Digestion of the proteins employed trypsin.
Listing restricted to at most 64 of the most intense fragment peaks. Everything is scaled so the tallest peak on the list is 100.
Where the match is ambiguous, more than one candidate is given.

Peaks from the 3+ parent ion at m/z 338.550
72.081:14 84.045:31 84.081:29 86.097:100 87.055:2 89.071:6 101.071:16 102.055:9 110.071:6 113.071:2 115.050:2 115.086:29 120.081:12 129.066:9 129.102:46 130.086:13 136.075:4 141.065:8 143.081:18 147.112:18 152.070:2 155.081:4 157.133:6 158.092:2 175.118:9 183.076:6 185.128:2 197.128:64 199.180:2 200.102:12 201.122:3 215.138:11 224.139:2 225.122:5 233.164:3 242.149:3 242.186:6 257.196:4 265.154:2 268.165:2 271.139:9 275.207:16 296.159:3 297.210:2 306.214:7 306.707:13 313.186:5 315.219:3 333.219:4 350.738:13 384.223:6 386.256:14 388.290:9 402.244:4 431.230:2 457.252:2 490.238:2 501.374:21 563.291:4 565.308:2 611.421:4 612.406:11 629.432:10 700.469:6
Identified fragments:
y(1): 147.112
y(2): 275.207
y(3): 388.290
y(4): 501.374
y(5): 629.432
y(5) 2+: 315.219
y(6): 700.469
y(6) 2+: 350.738
y(7) 2+: 386.256
y(1)-H2O: 129.102
y(1)-NH3: 130.086
y(2)-H2O: 257.196
y(5)-NH3: 612.406
y(5)-NH3 2+: 306.707
b(2)-H2O: 225.122
b(3)-H2O: 296.159
a(1): 102.055
a(2): 215.138
internal-AAQ: 271.139
internal-AQL: 313.186
internal-LAAQ: 384.223
imm. E-H2O: 84.045
imm. K-NH3: 84.081
imm. L/I: 86.097
imm. Q: 101.071
Match: ELAAQLIKK (confident, 99%)
Mods: none | Calculated mass: 1012.6281 Da | Cleavages seen: 7 of 8 | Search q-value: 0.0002 | Order not shown by the fragments: E1-L2